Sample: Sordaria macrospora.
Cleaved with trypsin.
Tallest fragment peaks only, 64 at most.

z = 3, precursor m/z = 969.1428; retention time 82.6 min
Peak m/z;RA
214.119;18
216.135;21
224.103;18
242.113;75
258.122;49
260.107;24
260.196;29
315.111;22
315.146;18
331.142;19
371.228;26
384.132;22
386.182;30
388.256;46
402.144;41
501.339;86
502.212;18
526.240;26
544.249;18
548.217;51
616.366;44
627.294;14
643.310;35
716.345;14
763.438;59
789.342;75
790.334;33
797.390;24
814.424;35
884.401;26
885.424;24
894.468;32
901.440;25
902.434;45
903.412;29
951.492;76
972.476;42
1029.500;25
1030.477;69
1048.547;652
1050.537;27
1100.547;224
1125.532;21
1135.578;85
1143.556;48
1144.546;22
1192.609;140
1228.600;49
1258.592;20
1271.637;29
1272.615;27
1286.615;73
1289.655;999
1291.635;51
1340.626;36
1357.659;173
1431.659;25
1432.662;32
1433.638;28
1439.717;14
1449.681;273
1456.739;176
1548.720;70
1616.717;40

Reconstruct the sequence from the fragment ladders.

The precursor at m/z 969.1428, charge 3+, has a neutral mass of 2904.407 Da.

y series, reading in from the C-terminus, initial value water plus a proton (19.018):
y2 260.196: +241.178 = a mass that would fit K + L/I
y3 388.256: +128.060 = Q
y4 501.339: +113.083 = L/I
y5 616.366: +115.027 = D
y6 763.438: +147.072 = F
y7 894.468: +131.030 = M
y8 951.492: +57.024 = G
y9 1048.547: +97.055 = P
y10 1135.578: +87.031 = S
y11 1192.609: +57.031 = G
y12 1289.655: +97.046 = P
y13 1449.681: +160.026 = C(+57.02)
From the end of the y ladder to the whole peptide (MH+): 1455.73 = a gap of unknown composition

Series: b; read from: N-terminus; start: a proton (1.007):
b2 216.135: +215.128 = a mass that would fit K + S
b 814.424: +598.289 = a gap of unknown composition
b 901.440: +87.016 = S
b 972.476: +71.036 = A
b 1029.500: +57.024 = G
b 1100.547: +71.047 = A
b 1286.615: +186.068 = W
b 1357.659: +71.044 = A
b 1456.739: +99.080 = V

Putting the steps together: [215.128 Da][598.289 Da]SAGAWAVC[+57.0215]PGSPGMFDLQ[241.178 Da]. This is not a full sequence. Each L may be isoleucine.

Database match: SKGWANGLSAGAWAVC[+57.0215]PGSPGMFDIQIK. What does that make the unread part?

The gap of 215.128 is SK, calculated 215.127.
The gap of 598.289 is GWANGL, calculated 598.286.
The gap of 241.178 is IK, calculated 241.179.
The peptide's calculated mass is 2904.405 Da.

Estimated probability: 99%
Annotated peaks: 260.196 y2 | 388.256 y3 | 501.339 y4 | 616.366 y5 | 763.438 y6 | 894.468 y7 | 951.492 y8 | 1048.547 y9 | 1135.578 y10 | 1192.609 y11 | 1289.655 y12 | 1449.681 y13 | 216.135 b2 | 814.424 b8 | 901.440 b9 | 972.476 b10 | 1029.500 b11 | 1100.547 b12 | 1286.615 b13 | 1357.659 b14 | 1456.739 b15 | 371.228 y3-NH3 | 1271.637 y12-H2O | 1272.615 y12-NH3 | 1431.659 y13-H2O | 1432.662 y13-NH3 | 716.345 y13-H2O++ | 627.294 b6-NH3 | 797.390 b8-NH3 | 1340.626 b14-NH3 | 1439.717 b15-NH3 | 224.103 int(PGS-H2O) | 242.113 int(PGS) | 258.122 int(WA) | 260.107 int(VC[+57.0215]) | 315.111 int(C[+57.0215]PG) | 315.146 int(GWA) | 331.142 int(AVC[+57.0215]) | 386.182 int(AGAW) | 402.144 int(C[+57.0215]PGS) | 548.217 int(PGMFD)